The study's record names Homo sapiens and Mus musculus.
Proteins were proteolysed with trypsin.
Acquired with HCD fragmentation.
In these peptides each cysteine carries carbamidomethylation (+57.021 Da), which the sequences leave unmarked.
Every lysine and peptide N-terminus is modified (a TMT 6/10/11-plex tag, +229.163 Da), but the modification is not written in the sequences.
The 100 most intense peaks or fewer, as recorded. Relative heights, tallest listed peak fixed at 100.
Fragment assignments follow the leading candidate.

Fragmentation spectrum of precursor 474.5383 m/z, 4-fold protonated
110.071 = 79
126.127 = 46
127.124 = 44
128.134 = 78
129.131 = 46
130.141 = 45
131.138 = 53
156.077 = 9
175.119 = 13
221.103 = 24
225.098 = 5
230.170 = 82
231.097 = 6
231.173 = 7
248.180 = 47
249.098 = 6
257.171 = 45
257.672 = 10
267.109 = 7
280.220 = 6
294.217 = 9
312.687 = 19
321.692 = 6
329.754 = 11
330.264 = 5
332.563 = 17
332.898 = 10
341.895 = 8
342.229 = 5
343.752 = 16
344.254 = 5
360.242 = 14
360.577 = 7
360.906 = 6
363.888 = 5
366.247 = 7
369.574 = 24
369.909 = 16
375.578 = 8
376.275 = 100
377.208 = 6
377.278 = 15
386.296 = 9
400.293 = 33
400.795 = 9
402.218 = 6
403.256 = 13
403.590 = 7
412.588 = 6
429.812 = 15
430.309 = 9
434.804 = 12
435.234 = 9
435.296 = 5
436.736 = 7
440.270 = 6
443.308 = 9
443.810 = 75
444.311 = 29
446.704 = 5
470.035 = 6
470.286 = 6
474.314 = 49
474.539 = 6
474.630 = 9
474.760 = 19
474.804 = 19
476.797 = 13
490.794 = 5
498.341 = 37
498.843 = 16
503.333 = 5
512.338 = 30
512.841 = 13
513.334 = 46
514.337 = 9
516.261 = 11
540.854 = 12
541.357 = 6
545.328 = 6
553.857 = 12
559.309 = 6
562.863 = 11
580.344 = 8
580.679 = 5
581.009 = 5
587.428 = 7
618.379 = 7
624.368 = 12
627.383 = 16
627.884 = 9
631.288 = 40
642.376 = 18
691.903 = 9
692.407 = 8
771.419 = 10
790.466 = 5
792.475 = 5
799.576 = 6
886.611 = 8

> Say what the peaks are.
376.275 -> y(1)+ | 513.334 -> y(2)+ | 257.171 -> y(2)++ | 642.376 -> y(3)+ | 321.692 -> y(3)++ | 771.419 -> y(4)+ | 436.736 -> y(5)++ | 587.428 -> b(1)+ | 294.217 -> b(1)++ | 343.752 -> b(2)++ | 799.576 -> b(3)+ | 400.293 -> b(3)++ | 886.611 -> b(4)+ | 443.810 -> b(4)++ | 512.338 -> b(5)++ | 341.895 -> b(5)+++ | 562.863 -> b(6)++ | 375.578 -> b(6)+++ | 627.383 -> b(7)++ | 691.903 -> b(8)++ | 624.368 -> y(3)-H2O+ | 312.687 -> y(3)-H2O++ | 377.208 -> y(4)-H2O++ | 434.804 -> b(4)-H2O++ | 435.296 -> b(4)-NH3++ | 503.333 -> b(5)-H2O++ | 553.857 -> b(6)-H2O++ | 618.379 -> b(7)-H2O++ | 470.035 -> parent-H2O++++ | 470.286 -> parent-NH3++++ | 474.539 -> parent++++ | 225.098 -> int SH | 231.097 -> int TE | 249.098 -> int EH-H2O | 267.109 -> int EH | 110.071 -> Imm-H | 230.170 -> whole tag | 126.127 -> tag reporter | 127.124 -> tag reporter | 128.134 -> tag reporter | 129.131 -> tag reporter | 130.141 -> tag reporter | 131.138 -> tag reporter | 231.173 -> whole tag isotope | 257.672 -> y(2)++ isotope | 342.229 -> b(5)+++ isotope | 344.254 -> b(2)++ isotope | 377.278 -> y(1)+ isotope | 400.795 -> b(3)++ isotope | 444.311 -> b(4)++ isotope | 512.841 -> b(5)++ isotope | 514.337 -> y(2)+ isotope | 627.884 -> b(7)++ isotope | 692.407 -> b(8)++ isotope

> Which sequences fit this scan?
KVLSHTEEHK
P(correct): 0.99